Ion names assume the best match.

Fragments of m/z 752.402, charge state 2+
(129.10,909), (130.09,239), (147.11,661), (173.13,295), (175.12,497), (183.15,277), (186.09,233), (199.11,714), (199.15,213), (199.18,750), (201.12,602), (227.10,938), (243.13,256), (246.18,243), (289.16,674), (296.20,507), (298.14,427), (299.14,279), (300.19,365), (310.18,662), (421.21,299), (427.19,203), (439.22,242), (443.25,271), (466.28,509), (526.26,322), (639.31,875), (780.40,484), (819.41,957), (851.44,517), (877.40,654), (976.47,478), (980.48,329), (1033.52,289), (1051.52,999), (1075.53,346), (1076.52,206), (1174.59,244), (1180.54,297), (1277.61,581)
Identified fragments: {"y_1": 175.12, "y_3": 466.28, "y_6": 780.40, "y_7": 851.44, "y_8": 980.48, "y_9": 1051.52, "y_9 2+": 526.26, "y_11": 1277.61, "y_11 2+": 639.31, "a_2": 199.18, "internal PEA": 298.14, "internal PEAE": 427.19}
Top candidate: LIPEAEAAQDKYR
Conf.: good
Alternatives: none
Monoisotopic mass: 1502.7729 Da
Matched intensity: 34%
Cleavages seen: 7 of 12
From protein: DUF221 domain-containing protein (NCU06986, V5INW6)
Position in protein: 327-339
Protein's organism: Neurospora crassa

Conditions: Sample: Neurospora crassa. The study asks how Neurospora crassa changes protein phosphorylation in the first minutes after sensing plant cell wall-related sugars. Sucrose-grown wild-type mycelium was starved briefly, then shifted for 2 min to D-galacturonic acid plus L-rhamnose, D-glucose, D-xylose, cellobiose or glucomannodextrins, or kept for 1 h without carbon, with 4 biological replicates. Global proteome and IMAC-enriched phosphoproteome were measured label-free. Experimental condition: strain: FGSC 2489; genotype: wild type; medium: Vogel's salts, pre-grown on 2% sucrose; treatment: D-galacturonic acid + L-rhamnose; dose: 1 mM each; time: 2 minute. Proteins were cut into peptides with trypsin. Instrument used: Q Exactive.